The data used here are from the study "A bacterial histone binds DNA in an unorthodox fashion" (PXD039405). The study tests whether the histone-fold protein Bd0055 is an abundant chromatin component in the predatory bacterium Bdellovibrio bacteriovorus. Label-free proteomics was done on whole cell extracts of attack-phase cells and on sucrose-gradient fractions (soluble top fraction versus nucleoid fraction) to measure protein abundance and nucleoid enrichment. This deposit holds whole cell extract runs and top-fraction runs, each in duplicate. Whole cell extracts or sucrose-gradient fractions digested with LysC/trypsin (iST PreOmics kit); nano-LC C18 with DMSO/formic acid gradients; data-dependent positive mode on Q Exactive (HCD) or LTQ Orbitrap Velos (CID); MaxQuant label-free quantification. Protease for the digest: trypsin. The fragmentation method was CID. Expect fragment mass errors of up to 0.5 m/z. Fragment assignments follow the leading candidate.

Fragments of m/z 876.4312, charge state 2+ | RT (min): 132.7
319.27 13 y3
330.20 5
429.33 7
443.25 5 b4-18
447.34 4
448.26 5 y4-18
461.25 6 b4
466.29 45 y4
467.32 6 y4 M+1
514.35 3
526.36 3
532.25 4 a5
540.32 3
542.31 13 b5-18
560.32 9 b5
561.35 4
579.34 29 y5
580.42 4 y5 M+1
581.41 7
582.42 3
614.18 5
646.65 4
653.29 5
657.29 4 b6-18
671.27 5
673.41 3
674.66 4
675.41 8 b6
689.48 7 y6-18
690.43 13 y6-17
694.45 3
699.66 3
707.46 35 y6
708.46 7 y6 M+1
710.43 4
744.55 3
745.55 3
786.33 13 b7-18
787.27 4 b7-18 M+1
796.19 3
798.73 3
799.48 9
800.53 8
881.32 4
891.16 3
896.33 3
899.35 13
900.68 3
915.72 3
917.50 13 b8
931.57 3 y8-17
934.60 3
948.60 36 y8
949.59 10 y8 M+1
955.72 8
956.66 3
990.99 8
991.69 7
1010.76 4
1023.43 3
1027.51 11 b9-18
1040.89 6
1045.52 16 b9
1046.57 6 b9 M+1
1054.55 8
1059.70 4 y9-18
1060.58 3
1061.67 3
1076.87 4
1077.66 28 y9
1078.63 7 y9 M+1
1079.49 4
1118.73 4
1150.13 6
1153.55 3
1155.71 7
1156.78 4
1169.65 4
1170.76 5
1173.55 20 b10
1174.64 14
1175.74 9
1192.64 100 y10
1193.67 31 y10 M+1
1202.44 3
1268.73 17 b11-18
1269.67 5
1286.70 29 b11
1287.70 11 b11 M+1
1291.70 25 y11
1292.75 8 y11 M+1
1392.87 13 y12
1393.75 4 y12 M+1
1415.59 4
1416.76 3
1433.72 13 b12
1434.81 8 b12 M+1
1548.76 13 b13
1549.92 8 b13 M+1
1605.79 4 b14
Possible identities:
- LDMTVDELQQIFDGK - 99%
Molecular formula: C76H122N18O27S | Theoretical neutral mass: 1750.8448 Da | Error: +1.8 ppm | From protein: LPS biosynthesis protein WbpG (wbpG, Q6MME4) | Location: 348-362 | Species: Bdellovibrio bacteriovorus | Observed mass: 1750.848 Da | Residues whose order the peaks leave open: L1-M3